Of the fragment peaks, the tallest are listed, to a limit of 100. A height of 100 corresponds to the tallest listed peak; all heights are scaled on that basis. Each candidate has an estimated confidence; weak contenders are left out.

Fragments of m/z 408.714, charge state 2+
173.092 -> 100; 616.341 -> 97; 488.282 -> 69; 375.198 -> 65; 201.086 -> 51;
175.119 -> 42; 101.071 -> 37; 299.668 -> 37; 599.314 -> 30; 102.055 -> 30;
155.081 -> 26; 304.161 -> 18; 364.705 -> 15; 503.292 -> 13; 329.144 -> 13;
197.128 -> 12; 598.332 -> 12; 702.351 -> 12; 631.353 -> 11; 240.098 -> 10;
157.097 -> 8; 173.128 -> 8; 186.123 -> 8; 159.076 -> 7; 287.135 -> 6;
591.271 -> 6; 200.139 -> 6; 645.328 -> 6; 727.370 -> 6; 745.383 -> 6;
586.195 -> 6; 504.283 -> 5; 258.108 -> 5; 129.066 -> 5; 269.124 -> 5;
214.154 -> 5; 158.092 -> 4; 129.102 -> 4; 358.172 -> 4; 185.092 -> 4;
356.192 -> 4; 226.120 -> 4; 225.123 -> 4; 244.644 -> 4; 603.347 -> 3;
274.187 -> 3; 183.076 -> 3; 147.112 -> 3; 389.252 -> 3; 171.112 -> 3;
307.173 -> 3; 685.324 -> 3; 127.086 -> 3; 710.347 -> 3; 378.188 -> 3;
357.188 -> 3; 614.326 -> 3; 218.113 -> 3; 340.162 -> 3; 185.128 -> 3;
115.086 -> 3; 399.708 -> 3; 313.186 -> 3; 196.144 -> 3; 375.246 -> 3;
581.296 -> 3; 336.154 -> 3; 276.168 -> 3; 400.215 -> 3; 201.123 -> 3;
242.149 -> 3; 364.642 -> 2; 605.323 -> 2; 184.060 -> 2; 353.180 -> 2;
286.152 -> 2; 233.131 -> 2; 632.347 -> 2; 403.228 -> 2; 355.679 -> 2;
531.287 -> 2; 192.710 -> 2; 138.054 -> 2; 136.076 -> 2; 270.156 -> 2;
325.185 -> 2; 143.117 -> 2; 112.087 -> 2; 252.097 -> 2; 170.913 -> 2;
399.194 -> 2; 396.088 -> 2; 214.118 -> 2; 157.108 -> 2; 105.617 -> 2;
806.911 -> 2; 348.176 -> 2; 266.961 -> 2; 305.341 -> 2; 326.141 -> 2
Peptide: AEQLAER - confident
PTMs: none; Backbone bonds with an ion: 6 of 6; From protein: Uncharacterized protein (AXG93_3911s1130, A0A176W470); Organism: Marchantia polymorpha; Observed mass: 815.413 Da; Order not fixed by the main ion series: none
Peak assignments:
101.071 → imm. Q
102.055 → imm. E
112.087 → imm. R-NH3
157.108 → y1-H2O
158.092 → y1-NH3
173.092 → a2
175.119 → y1
183.076 → b2-H2O
185.128 → int(LA)
201.086 → b2
214.154 → int(QL-CO)
240.098 → int(EQ-H2O)
242.149 → int(QL)
244.644 → y4(2+)
258.108 → int(EQ)
286.152 → y2-H2O
287.135 → y2-NH3
299.668 → y5-H2O(2+)
304.161 → y2
313.186 → int(QLA)
329.144 → b3
357.188 → y3-H2O
358.172 → y3-NH3
375.198 → y3
399.708 → p-H2O(2+)
488.282 → y4
598.332 → y5-H2O
599.314 → y5-NH3
616.341 → y5
727.370 → y6-H2O
745.383 → y6

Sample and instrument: Taxon: Marchantia polymorpha. Cleaved with trypsin. The instrument in this experiment was Q Exactive Plus; ions were fragmented by HCD.